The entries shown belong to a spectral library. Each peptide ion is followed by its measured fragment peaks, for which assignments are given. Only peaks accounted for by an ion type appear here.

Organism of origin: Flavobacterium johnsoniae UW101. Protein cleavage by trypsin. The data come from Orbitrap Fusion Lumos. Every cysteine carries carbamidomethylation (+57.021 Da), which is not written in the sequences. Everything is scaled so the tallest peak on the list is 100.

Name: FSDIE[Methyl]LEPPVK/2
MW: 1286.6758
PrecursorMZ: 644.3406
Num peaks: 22
120.080 73 F immonium
129.101 11 y1-H2O
130.085 6 y1-NH3
147.112 8 y1
207.111 16 a2
217.096 6 b2-H2O
235.106 7 b2
257.148 3 IE[Methyl] internal
294.180 10 PPV internal
316.151 3 SDI internal
332.122 21 b3-H2O
343.232 13 y3
350.133 23 b3
372.173 7 DIE[Methyl] internal
422.273 10 y4-H2O
440.284 100 y4
551.314 4 y5-H2O
569.326 4 y5
682.409 10 y6
825.466 29 y7
1053.583 8 y9
1140.604 6 y10
ID confidence: fairly high, 90%